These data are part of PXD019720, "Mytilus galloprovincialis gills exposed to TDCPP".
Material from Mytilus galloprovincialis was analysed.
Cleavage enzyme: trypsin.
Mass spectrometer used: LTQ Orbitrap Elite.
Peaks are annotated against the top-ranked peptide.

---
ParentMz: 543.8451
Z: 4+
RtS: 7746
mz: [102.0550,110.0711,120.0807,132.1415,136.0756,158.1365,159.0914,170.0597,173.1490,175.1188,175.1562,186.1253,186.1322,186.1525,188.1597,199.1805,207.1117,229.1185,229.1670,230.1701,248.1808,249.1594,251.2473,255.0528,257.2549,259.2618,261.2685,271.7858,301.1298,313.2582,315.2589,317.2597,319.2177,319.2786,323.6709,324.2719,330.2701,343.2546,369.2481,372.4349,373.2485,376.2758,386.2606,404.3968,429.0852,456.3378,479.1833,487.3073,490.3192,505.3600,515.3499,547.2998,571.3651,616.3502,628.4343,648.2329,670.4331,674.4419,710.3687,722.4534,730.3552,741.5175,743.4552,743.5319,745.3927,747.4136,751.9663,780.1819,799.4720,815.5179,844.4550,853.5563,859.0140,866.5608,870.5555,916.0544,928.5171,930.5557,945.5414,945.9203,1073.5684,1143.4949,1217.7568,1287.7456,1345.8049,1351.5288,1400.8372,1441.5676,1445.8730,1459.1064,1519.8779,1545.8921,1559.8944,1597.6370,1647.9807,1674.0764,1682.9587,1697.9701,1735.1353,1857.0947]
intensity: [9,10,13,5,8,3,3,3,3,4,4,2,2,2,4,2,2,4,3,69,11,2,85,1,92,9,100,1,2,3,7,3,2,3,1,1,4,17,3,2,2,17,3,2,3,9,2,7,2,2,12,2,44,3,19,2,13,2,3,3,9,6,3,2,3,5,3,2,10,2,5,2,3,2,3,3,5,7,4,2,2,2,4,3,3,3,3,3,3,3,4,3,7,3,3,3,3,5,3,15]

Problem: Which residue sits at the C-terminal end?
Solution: Lysine, i.e. K.

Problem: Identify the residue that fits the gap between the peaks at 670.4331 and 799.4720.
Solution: Gap 129.0389: glutamate (E), residue mass 129.0426.

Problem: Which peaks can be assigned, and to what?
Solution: {"102.06": "immonium E", "230.17": "whole tag", "315.26": "a1", "343.25": "b1", "376.28": "y1", "456.34": "b2", "515.35": "y2-NH3", "571.37": "b3", "616.35": "int. EEK[TMT6plex]", "628.43": "y3-NH3", "670.43": "b4", "741.52": "y4-NH3", "743.46": "y8-NH3^2+", "745.39": "int. EEK[TMT6plex]E", "751.97": "y8^2+", "799.47": "b5", "859.01": "y10^2+", "870.56": "y5-NH3", "928.52": "b6"}

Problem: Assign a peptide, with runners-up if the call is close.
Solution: [TMT6plex]-LIDVEEK[TMT6plex]EILRK[TMT6plex]
Match confidence: 99%
Lower-ranked matches: none

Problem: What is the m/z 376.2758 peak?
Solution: m/z 376.2758 = y1; the last residue (K), charge 1+.

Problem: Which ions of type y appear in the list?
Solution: y1, y8 and y10.

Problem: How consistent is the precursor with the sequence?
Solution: The theoretical m/z is 543.8447, which gives an error of +0.7 ppm.